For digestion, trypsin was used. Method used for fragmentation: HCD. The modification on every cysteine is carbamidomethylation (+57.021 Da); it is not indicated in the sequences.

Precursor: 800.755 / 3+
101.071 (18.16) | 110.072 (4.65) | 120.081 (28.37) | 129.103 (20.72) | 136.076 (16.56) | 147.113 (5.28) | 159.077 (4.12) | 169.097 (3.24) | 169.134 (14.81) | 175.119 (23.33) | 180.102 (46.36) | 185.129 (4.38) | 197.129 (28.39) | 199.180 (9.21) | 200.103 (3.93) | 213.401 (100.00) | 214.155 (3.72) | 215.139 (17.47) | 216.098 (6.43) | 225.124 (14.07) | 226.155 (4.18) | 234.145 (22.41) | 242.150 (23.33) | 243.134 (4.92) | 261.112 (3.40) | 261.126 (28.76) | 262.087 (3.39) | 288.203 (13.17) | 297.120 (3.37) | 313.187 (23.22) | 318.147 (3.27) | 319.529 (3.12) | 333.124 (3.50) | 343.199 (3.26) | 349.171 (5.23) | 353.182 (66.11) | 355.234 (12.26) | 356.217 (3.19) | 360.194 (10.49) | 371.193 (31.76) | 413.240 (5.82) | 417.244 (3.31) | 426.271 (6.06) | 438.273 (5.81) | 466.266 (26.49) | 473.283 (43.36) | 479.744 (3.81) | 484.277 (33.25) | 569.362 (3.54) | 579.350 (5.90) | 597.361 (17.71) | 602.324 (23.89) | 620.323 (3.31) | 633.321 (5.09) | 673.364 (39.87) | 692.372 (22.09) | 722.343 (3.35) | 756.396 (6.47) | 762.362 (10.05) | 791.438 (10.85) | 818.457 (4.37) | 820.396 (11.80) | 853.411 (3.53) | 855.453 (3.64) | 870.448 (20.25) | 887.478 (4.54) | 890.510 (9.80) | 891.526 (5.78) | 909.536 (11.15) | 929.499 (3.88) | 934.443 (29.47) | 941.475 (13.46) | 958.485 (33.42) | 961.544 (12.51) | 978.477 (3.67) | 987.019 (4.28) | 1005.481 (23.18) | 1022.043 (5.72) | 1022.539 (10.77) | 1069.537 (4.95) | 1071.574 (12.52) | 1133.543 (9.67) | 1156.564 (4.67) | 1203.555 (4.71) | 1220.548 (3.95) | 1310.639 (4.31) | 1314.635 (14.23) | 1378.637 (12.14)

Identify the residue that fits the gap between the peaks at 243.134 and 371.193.
Gap: 128.059 | Match: glutamine (Q) | Residue mass: 128.059

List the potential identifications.
ELQLILQALGTSQANM[Oxidation]AEGQLR
ID confidence: 0.99

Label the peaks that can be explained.
101.071 → immonium Q
175.119 → y1
215.139 → a2
225.124 → b2-H2O
242.150 → int ALG
243.134 → b2
288.203 → y2
313.187 → int LQA
333.124 → int ANM[Oxidation]
343.199 → a3
353.182 → b3-H2O
355.234 → int LQL
371.193 → b3
426.271 → int ILQA
466.266 → b4-H2O
473.283 → y4
484.277 → b4
569.362 → a5
579.350 → b5-H2O
597.361 → b5
602.324 → y5
673.364 → y6
756.396 → y7-CH4SO
820.396 → y7
870.448 → y8-CH4SO
891.526 → b8-H2O
909.536 → b8
934.443 → y8
941.475 → y9-CH4SO
1005.481 → y9
1069.537 → y10-CH4SO
1133.543 → y10
1156.564 → y11-CH4SO
1314.635 → y13-CH4SO
1378.637 → y13